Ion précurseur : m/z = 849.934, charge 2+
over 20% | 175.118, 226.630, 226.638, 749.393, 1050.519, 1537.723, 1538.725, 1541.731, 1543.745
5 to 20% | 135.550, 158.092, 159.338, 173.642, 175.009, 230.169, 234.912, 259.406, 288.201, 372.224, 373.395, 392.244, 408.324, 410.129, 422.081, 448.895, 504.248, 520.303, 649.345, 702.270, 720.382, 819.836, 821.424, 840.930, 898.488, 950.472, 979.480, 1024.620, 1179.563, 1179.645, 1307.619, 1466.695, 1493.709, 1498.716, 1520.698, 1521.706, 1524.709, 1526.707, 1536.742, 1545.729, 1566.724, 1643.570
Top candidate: [+304.2071]-SQEATEGTMATLR
Match confidence: 99%
PTMs: a TMTpro tag on the N-terminus
Theoretical neutral mass: 1697.8579 Da
Explained intensity: 26%
Bonds covered: 8 of 12
From protein: Obscurin (Obscn, A2AAJ9)
Protein's organism: Mus musculus
Precursor neutral mass: 1697.853 Da
Order not shown by the fragments: G7-T11
Ion assignments:
mz,ion
175.12,y1
288.20,y2
749.39,y7
979.48,y9
1050.52,y10
1179.56,y11
1307.62,y12
392.24,b1
520.30,b2
649.35,b3
720.38,b4
821.42,b5
950.47,b6
158.09,y1-NH3
372.22,y3-NH3
840.93,precursor-H2O^2

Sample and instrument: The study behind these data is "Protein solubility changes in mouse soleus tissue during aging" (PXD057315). Source organism: Mus musculus. Sample details: run type: fraction series; material: soleus muscle; fraction: 42. Proteins were subjected to digestion with trypsin. The measurements used Orbitrap Exploris 480 as the mass spectrometer and HCD for fragmentation.